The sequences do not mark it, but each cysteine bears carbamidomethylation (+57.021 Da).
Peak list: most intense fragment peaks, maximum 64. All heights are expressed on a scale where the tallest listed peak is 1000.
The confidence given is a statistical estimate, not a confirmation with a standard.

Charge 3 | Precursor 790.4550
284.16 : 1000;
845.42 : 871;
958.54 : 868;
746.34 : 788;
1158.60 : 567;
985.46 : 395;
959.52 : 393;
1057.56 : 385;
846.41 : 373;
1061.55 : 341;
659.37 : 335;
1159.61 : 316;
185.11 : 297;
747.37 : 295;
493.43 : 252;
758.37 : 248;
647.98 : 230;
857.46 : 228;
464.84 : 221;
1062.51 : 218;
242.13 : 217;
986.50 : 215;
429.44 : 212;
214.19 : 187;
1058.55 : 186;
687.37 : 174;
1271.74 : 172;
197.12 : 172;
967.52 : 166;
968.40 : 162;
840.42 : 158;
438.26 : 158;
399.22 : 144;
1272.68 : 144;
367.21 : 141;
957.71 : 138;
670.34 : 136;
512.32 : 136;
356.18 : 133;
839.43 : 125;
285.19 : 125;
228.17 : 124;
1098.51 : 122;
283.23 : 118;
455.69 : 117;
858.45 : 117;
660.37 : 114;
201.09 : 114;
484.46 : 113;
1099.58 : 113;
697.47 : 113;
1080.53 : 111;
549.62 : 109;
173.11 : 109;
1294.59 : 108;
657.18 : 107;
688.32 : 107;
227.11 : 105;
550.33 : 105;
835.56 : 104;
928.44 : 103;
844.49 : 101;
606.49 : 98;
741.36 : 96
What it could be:
1) QLMSQVAVAGLLTVLVSFLDVR[+10.0083], confident
PTMs: a heavy SILAC label on R22 | Calculated monoisotopic mass: 2368.3428 Da | Precursor error: +0.2 ppm | Explained intensity: 75% | From protein: 26S proteasome non-ATPase regulatory subunit 2 (PSMD2, Q13200) | Protein positions: 786-807 | Species: Homo sapiens
Identified fragments:
284.16 : 1000 y2;
845.42 : 871 y7;
958.54 : 868 y8;
746.34 : 788 y6;
1158.60 : 567 y10;
985.46 : 395 b10;
959.52 : 393 y8 iso1;
1057.56 : 385 y9;
846.41 : 373 y7 iso1;
1061.55 : 341 unknown;
659.37 : 335 y5;
1159.61 : 316 y10 iso1;
185.11 : 297 y1;
747.37 : 295 y6 iso1;
493.43 : 252 unknown;
758.37 : 248 b7;
647.98 : 230 b13-H2O++;
857.46 : 228 b8;
464.84 : 221 unknown;
1062.51 : 218 unknown;
242.13 : 217 b2;
986.50 : 215 b10 iso1;
429.44 : 212 unknown;
214.19 : 187 a2;
1058.55 : 186 y9 iso1;
687.37 : 174 b6;
1271.74 : 172 y11;
197.12 : 172 unknown;
967.52 : 166 b10-H2O;
968.40 : 162 unknown;
840.42 : 158 b8-NH3;
438.26 : 158 unknown;
399.22 : 144 y3;
1272.68 : 144 y11 iso1;
367.21 : 141 unknown;
957.71 : 138 unknown;
670.34 : 136 b6-NH3;
512.32 : 136 y4;
356.18 : 133 b3-NH3;
839.43 : 125 b8-H2O;
285.19 : 125 unknown;
228.17 : 124 unknown;
1098.51 : 122 b11;
283.23 : 118 unknown;
455.69 : 117 unknown;
858.45 : 117 b8 iso1;
660.37 : 114 y5 iso1;
201.09 : 114 unknown;
484.46 : 113 unknown;
1099.58 : 113 unknown;
697.47 : 113 b14-H2O++;
1080.53 : 111 b11-H2O;
549.62 : 109 unknown;
173.11 : 109 unknown;
1294.59 : 108 unknown;
657.18 : 107 b13++;
688.32 : 107 unknown;
227.11 : 105 unknown;
550.33 : 105 unknown;
835.56 : 104 unknown;
928.44 : 103 b9;
844.49 : 101 unknown;
606.49 : 98 b12++;
741.36 : 96 b7-NH3

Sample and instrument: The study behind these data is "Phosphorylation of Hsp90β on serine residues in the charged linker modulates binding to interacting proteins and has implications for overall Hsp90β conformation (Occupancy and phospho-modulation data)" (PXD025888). Source organism: Homo sapiens. Instrument | Orbitrap Fusion. Expect fragment mass errors of up to 0.5 m/z.